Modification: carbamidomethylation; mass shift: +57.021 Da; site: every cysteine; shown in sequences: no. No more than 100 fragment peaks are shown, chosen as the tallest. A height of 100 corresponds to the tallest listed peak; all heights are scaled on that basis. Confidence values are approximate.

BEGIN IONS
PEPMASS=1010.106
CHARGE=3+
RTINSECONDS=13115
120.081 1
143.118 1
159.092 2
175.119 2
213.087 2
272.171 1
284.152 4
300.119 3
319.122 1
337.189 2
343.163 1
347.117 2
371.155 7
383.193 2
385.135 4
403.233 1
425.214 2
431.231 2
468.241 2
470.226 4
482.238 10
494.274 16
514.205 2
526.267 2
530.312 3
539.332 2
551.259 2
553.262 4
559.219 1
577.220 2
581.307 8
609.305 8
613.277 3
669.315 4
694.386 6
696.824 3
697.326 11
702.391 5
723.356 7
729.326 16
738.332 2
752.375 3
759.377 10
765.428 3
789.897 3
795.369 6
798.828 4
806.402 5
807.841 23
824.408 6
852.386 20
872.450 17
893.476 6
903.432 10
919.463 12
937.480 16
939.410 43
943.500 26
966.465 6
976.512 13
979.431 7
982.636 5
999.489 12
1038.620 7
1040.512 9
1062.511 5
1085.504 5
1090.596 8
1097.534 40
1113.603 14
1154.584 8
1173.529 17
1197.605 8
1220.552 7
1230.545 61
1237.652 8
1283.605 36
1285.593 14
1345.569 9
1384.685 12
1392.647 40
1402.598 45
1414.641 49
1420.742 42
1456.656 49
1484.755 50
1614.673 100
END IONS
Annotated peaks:
- y1 +R, 175.119
- y4 +GYV, 494.274
- y6 +ED, 738.332
- y7 +G, 795.369
- y8 +G, 852.386
- y9 +S, 939.410
- y11 +YA, 1173.529
- y12 +G, 1230.545
- y13 +N(deam), 1345.569
- y14 +G, 1402.598
- y16 +PD, 1614.673
- y16++, 807.841
- b6, 609.305
- b7 +N, 723.356
- b8 +T, 824.408
- b9 +L, 937.480
- b10 +C, 1097.534
- b11 +W, 1283.605
- b12 +M, 1414.641
- y16-H2O++, 798.828
- b8-H2O, 806.402
- PD internal, 213.087
- CW-CO internal, 319.122
- CW internal, 347.117
- PDGN(deam) internal, 385.135
- imm. F, 120.081
- imm. W, 159.092
Best hit: GHFGPLNTLCWMPDGN(deam)GYASGGEDGYVR [0.99]
Modified residues: deamidation on N16
Intensity explained: 50%
Bonds covered: 17 of 27
Taxon: Toxoplasma gondii
Neutral mass: 3027.296 Da
Stretches of unproven order: G1-L6, P13-D14, Y18-A19, E23-D24, G25-V27

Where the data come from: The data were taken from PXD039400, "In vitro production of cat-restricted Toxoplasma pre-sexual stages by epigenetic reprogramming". Species listed for the study: Homo sapiens and Toxoplasma gondii RH. Recorded for this sample: strain: RH AP2XII-1 mAID / AP2XI-2 mAID; material: infected human foreskin fibroblast cells; genotype: AP2XII-1 and AP2XI-2 conditional double knockdown (auxin-inducible degron); treatment: indole-3-acetic acid (AP2 depletion); time: 48 h; medium: DMEM with 10% fetal bovine serum. The proteins underwent trypsin digestion. Run on Q Exactive HF.